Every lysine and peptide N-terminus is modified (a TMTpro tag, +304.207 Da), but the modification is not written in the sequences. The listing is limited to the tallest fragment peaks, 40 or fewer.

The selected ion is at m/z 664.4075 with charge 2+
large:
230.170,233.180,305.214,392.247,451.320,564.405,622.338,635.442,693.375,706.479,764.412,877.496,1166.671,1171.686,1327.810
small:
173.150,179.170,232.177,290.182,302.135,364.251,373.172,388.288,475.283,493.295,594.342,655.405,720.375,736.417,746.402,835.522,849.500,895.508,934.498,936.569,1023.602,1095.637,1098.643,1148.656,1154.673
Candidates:
- STEAAIK | possible
- STEAALK | possible
Leucine and isoleucine cannot be told apart here.
Peak identities for the first candidate: 302.135 = TEA internal; 305.214 = whole tag; 364.251 = a_1+; 373.172 = TEAA internal; 392.247 = b_1+; 451.320 = y_1+; 475.283 = b_2-H2O+; 493.295 = b_2+; 564.405 = y_2+; 594.342 = a_3+; 622.338 = b_3+; 635.442 = y_3+; 655.405 = p-H2O++; 693.375 = b_4+; 706.479 = y_4+; 736.417 = a_5+; 746.402 = b_5-H2O+; 764.412 = b_5+; 835.522 = y_5+; 849.500 = a_6+; 877.496 = b_6+; 936.569 = y_6+; 1327.810 = p+

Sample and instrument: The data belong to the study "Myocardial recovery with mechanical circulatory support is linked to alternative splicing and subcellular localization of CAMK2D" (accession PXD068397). This one is from Homo sapiens. The sample was digested using trypsin. Instrument: Q Exactive HF-X. Fragment peaks have been charge-reduced to 1+ wherever their charge could be determined.